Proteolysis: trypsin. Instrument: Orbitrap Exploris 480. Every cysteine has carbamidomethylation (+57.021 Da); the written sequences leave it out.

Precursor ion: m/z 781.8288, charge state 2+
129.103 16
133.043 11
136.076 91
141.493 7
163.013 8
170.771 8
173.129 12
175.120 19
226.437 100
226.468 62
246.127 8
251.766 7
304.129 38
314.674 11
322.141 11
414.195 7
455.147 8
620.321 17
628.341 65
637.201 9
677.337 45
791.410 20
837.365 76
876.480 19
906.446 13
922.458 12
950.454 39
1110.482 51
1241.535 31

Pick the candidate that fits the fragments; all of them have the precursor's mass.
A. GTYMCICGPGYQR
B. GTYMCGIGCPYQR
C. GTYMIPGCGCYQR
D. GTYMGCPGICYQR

It's A: GTYMCICGPGYQR. The matched b and y ions number 8 for A, 5 for B, 4 for C and 4 for D.

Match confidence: 0.99
Fragment matches: 175.120 is y1, 620.321 is y5, 677.337 is y6, 837.365 is y7, 950.454 is y8, 1110.482 is y9, 1241.535 is y10, 322.141 is b3, 304.129 is b3-H2O, 133.043 is imm C(cam), 136.076 is imm Y